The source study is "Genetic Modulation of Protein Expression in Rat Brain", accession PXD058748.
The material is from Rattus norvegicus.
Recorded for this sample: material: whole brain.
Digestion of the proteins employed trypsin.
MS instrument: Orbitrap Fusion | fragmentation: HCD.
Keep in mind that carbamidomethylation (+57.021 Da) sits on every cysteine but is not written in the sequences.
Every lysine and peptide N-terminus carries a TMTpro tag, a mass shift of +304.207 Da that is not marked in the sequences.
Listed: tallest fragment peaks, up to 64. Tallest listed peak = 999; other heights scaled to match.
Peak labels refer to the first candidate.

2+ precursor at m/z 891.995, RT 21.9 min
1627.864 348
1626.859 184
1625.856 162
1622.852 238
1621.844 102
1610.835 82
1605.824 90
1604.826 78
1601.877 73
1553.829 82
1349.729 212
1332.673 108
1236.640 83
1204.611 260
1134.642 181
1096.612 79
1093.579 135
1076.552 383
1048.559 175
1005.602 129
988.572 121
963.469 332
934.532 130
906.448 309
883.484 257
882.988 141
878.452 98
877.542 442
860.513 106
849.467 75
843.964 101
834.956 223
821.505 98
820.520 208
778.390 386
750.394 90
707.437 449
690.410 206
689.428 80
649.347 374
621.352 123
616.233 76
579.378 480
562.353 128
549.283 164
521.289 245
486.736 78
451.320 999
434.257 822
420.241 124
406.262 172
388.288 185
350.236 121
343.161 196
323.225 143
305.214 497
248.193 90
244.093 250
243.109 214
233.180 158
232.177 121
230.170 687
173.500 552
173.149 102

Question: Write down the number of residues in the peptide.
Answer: 10 residues long.

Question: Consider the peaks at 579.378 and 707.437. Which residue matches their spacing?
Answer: The peaks are 128.059 apart, matching glutamine (Q) with residue mass 128.059.

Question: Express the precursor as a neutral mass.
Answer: In daltons, 1781.975, from (m/z − 1.00728) × 2.

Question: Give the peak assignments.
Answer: 451.320 -> y(1)+, 579.378 -> y(2)+, 707.437 -> y(3)+, 820.520 -> y(4)+, 877.542 -> y(5)+, 1005.602 -> y(6)+, 1134.642 -> y(7)+, 1349.729 -> y(9)+, 434.257 -> b(1)+, 521.289 -> b(2)+, 649.347 -> b(3)+, 778.390 -> b(4)+, 906.448 -> b(5)+, 963.469 -> b(6)+, 1076.552 -> b(7)+, 1204.611 -> b(8)+, 1332.673 -> b(9)+, 562.353 -> y(2)-NH3+, 689.428 -> y(3)-H2O+, 690.410 -> y(3)-NH3+, 860.513 -> y(5)-NH3+, 988.572 -> y(6)-NH3+, 406.262 -> a(1)+, 621.352 -> a(3)+, 750.394 -> a(4)+, 878.452 -> a(5)+, 1048.559 -> a(7)+, 882.988 -> precursor-H2O++, 883.484 -> precursor-NH3++, 305.214 -> whole tag

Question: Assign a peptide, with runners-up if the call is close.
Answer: ESQEQGLQQK
Estimated confidence: 99%

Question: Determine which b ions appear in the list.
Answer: b1, b2, b3, b4, b5, b6, b7, b8 and b9.

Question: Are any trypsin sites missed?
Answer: None were missed.

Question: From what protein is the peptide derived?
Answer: Huntingtin-interacting protein 1-related protein (Hip1r, Q99PW9), residues 617 to 626; the same sequence is also encoded elsewhere (other genes: 1).

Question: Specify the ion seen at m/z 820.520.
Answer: Peak at m/z 820.520, assigned y(4)+: the last 4 residues (LQQK), charge 1+.